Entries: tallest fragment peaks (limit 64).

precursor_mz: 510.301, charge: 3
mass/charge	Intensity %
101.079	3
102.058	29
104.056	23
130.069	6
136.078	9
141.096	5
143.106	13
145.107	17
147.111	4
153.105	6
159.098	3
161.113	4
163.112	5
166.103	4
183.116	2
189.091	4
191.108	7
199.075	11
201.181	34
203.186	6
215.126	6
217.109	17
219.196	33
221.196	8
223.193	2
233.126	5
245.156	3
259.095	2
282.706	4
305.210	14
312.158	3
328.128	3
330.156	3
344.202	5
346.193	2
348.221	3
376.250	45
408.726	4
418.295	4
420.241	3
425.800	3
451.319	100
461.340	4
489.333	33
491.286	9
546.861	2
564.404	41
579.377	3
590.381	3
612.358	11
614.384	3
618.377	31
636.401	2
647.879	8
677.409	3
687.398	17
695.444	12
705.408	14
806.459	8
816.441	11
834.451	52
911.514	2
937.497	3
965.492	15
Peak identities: 282.706 (y2^2+), 348.221 (y3^2+), 376.250 (b1), 451.319 (y1), 461.340 (a2), 489.333 (b2), 564.404 (y2), 590.381 (a3), 618.377 (b3), 687.398 (b4-H2O), 695.444 (y3), 705.408 (b4), 806.459 (a5), 816.441 (b5-H2O), 834.451 (b5), 911.514 (y5), 937.497 (a6), 965.492 (b6)
Top hit: [iTRAQ8plex]-ALESEMLK[iTRAQ8plex]
Match probability: 0.99
PTMs: an iTRAQ 8-plex tag on the N-terminus and an iTRAQ 8-plex tag on K8 | Monoisotopic mass: 1527.8792 Da | Cleavages seen: 7 of 7 | Measured neutral mass: 1527.881 Da | Residues the ladder does not order: none

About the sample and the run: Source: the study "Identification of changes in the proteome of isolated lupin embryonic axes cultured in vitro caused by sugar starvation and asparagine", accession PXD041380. The study covers Lupinus albus and Lupinus mutabilis. Recorded for this sample: material: embryonic axes; time: 96 h in vitro culture; medium: Heller medium. The peptides result from digestion with trypsin. Run on Q Exactive.